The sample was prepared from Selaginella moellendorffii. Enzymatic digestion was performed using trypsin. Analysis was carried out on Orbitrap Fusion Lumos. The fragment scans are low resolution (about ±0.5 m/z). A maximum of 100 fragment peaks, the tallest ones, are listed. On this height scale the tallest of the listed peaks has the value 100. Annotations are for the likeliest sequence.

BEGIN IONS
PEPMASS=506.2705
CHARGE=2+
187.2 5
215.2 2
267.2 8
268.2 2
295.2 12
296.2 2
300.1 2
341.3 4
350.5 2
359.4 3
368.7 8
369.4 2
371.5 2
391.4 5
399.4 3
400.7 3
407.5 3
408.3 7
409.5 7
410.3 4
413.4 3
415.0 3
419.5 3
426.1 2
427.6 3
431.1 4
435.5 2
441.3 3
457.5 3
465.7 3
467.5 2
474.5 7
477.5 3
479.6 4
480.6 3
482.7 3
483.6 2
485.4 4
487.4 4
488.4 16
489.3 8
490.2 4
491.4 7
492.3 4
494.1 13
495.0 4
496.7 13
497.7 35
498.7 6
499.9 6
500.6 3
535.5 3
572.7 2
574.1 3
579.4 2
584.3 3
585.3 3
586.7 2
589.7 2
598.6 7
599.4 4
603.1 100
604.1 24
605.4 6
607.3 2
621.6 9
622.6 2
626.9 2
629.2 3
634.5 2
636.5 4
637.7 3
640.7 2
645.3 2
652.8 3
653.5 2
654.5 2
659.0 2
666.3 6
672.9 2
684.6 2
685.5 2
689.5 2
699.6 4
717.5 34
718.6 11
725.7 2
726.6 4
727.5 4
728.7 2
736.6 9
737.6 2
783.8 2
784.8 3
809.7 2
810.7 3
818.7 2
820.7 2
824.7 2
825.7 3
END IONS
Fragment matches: a2+ (267.2), b2+ (295.2), y3+ (391.4), b3+ (408.3), y4-NH3+ (488.4), prec-H2O++ (497.7), b5+ (621.6), b5+ isotope (622.6), y6+ (717.5)
Possible identities:
1. FFLVNPM[+15.9949]K [0.90]
Modified residues: oxidation on M7; Mass error: +0.5 ppm; Matched intensity: 23%; Cleavages seen: 3 of 7; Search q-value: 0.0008; Order not fixed by the main ion series: V4-N5, P6-K8